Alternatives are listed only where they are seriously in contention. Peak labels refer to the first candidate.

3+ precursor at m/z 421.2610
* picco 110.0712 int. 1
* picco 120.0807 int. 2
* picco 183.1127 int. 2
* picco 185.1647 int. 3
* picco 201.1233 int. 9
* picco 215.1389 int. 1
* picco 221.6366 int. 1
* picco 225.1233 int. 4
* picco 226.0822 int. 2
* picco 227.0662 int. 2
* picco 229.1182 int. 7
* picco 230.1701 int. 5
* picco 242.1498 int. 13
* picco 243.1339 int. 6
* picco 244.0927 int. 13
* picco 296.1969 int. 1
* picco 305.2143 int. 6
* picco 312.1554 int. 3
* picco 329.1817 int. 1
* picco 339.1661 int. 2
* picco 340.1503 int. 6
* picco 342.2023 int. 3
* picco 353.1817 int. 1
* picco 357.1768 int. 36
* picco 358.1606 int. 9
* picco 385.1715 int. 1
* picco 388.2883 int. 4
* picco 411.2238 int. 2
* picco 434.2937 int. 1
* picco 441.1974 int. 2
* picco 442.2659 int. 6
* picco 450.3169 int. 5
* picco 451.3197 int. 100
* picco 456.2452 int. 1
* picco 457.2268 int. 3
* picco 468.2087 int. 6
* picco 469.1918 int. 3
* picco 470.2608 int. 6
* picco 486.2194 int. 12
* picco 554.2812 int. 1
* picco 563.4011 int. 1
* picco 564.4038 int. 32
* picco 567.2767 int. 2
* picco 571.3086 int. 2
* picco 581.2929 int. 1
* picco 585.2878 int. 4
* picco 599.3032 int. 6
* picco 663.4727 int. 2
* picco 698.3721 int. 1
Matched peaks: y1 +K(tmtpro) at 451.3197 | y2 +L at 564.4038 | y3 +V at 663.4727 | b2 +IQ at 242.1498 | b3 +D at 357.1768 | b4 +I at 470.2608 | b5 +E at 599.3032 | b6 +V at 698.3721 | y1-NH3 at 434.2937 | b2-NH3 at 225.1233 | b3-H2O at 339.1661 | b3-NH3 at 340.1503 | b5-H2O at 581.2929 | a3 at 329.1817 | a4 at 442.2659 | a5 at 571.3086 | internal DI-CO at 201.1233 | internal IE-CO at 215.1389 | internal DI at 229.1182 | internal IE at 243.1339 | internal QD at 244.0927 | internal IEV at 342.2023 | internal DIE at 358.1606 | internal DIEV at 457.2268 | internal QDIE at 486.2194 | intact tag at 305.2143
Sequence: IQDIEVLK(tmtpro) (confidence 99%)
Modifications: a TMTpro tag on K8
Chemical formula: C51[13C]7H101N11[15N]2O17
Bonds covered: 6 of 7
Source protein: Leucine-rich glioma-inactivated protein 1 (Lgi1, Q8K4Y5)
Location: 321-328
Taxon: Rattus norvegicus
Measured neutral mass: 1260.761 Da
Residues whose order the peaks leave open: I1-Q2

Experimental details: Biological source: Rattus norvegicus. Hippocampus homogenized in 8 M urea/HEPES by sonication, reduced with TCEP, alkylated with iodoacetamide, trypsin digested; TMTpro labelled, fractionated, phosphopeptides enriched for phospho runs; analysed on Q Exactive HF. Experimental condition: material: hippocampus; time: young adult (8 weeks old at start); tmt mix: ethanol gavage and water gavage rats; fraction: 16. Digested with trypsin. The data come from Q Exactive HF.